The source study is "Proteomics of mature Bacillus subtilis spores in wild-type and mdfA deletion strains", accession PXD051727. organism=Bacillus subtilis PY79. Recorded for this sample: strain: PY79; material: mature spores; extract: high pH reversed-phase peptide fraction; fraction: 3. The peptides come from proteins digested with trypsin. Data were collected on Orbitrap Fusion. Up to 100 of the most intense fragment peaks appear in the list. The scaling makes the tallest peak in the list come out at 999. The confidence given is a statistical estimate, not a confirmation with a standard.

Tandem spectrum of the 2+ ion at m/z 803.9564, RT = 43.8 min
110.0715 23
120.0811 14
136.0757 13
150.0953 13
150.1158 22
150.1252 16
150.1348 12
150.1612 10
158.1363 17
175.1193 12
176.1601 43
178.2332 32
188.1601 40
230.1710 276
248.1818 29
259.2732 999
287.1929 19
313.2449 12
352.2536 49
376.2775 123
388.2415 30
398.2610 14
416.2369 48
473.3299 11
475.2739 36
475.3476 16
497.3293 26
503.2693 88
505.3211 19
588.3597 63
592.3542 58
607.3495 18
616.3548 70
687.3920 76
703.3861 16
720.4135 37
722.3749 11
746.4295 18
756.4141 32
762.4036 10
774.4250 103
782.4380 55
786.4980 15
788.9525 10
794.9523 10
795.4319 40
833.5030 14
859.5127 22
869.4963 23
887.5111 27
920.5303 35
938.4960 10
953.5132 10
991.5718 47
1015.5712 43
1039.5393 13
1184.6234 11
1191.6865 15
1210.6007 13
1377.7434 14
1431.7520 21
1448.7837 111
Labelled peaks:
  376.2775 y1 +K[TMT6plex]
  505.3211 y2 +E
  592.3542 y3 +S
  720.4135 y4 +Q
  833.5030 y5 +I
  920.5303 y6 +S
  991.5718 y7 +A
  1191.6865 y9 +SI
  287.1929 b1 +[TMT6plex]-G
  416.2369 b2 +E
  503.2693 b3 +S
  616.3548 b4 +I
  687.3920 b5 +A
  774.4250 b6 +S
  887.5111 b7 +I
  1015.5712 b8 +Q
  703.3861 y4-17
  756.4141 b6-18
  869.4963 b7-18
  388.2415 a2
  475.2739 a3
  588.3597 a4
  746.4295 a6
  859.5127 a7
  794.9523 prec-18^2
  230.1710 tag ion
First choice: [TMT6plex]-GESIASIQSEK[TMT6plex] (confidence 99%)
Modifications: a TMT 6/10/11-plex tag on the N-terminus and a TMT 6/10/11-plex tag on K11
Calculated mass: 1605.8979 Da
Mass error: +0.2 ppm
Share of listed intensity explained: 43%
Bond coverage: 10 of 10
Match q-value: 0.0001
Source protein: Dihydrolipoyllysine-residue acetyltransferase component of acetoin cleaving system (acoC, O31550)
Location: 33-43
Order not shown by the fragments: none